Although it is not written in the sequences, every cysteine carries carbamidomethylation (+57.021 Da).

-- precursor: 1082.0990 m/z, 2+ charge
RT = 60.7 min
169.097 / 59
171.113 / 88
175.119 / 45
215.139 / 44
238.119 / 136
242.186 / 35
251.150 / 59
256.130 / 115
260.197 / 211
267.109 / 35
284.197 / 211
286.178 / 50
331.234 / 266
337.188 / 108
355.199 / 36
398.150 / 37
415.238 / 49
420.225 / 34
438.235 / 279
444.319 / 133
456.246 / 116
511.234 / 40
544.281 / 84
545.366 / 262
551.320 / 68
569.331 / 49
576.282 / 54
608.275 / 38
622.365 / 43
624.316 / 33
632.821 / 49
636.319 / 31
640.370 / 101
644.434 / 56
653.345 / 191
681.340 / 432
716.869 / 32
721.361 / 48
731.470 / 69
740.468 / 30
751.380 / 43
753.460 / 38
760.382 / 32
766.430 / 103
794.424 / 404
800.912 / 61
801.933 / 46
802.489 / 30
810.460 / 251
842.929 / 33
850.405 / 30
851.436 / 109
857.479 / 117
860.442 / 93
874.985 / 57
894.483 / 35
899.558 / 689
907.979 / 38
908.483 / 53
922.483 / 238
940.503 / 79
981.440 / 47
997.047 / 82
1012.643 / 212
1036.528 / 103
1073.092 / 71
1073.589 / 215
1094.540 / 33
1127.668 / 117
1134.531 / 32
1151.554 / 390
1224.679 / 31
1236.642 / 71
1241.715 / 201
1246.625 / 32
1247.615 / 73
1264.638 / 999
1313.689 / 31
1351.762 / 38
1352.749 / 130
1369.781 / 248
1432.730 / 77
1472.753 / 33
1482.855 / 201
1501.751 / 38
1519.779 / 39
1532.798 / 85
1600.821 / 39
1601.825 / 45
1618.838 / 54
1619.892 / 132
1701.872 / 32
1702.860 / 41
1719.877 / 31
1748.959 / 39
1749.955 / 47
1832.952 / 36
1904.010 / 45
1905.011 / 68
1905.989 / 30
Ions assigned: 169.097 (int(PA)); 171.113 (b2); 215.139 (int(TL)); 238.119 (int(PAS-H2O)); 242.186 (y2-H2O); 251.150 (int(HL)); 256.130 (int(PAS)); 260.197 (y2); 267.109 (int(EH)); 284.197 (b3); 286.178 (int(TLA)); 331.234 (y3); 355.199 (int(PASV)); 398.150 (int(MEH)); 415.238 (b4); 444.319 (y4); 456.246 (int(PASVT)); 511.234 (int(LMEH)); 544.281 (b5); 545.366 (y5); 569.331 (int(PASVTL)); 576.282 (b10++); 632.821 (b11++); 644.434 (y6); 653.345 (a6); 681.340 (b6); 716.869 (b13++); 731.470 (y7); 751.380 (b14-H2O++); 760.382 (b14++); 766.430 (a7); 794.424 (b7); 800.912 (b15-H2O++); 810.460 (y15++); 851.436 (b16-H2O++); 860.442 (b16++); 874.985 (y16++); 894.483 (a8); 899.558 (y9); 907.979 (b17-H2O++); 908.483 (b17-H2O++ isotope); 922.483 (b8); 940.503 (y17++); 997.047 (y18++); 1012.643 (y10); 1036.528 (b9); 1073.092 (precursor-H2O++); 1073.589 (precursor-NH3++); 1127.668 (y11); 1134.531 (b10-NH3); 1151.554 (b10); 1224.679 (y12-NH3); 1236.642 (a11); 1241.715 (y12); 1246.625 (b11-H2O); 1247.615 (b11-NH3); 1264.638 (b11); 1351.762 (y13-H2O); 1352.749 (y13-NH3); 1369.781 (y13); 1432.730 (b13); 1482.855 (y14); 1501.751 (b14-H2O); 1600.821 (b15-H2O); 1601.825 (b15-H2O isotope); 1618.838 (b15); 1701.872 (b16-H2O); 1702.860 (b16-NH3); 1719.877 (b16); 1748.959 (y16); 1749.955 (y16 isotope); 1832.952 (b17); 1904.010 (b18); 1905.011 (b18 isotope); 1905.989 (b18 2nd isotope)
Proposed peptide: AVLMEHLQNDIPASVTLALK
ID confidence: 99%
Mods: none; Elemental formula: C96H163N25O29S; Backbone bonds with an ion: 16 of 19; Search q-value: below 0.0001; Protein match: Probable nicotinate-nucleotide pyrophosphorylase [carboxylating] (nadC, A0A6L9JKP5); Residues: 13-32; Protein's organism: Photorhabdus laumondii

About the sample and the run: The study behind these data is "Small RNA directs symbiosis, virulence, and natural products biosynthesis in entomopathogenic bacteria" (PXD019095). The sample comes from Photorhabdus laumondii. Protein digestion was performed with trypsin. For these measurements the instrument was Q Exactive.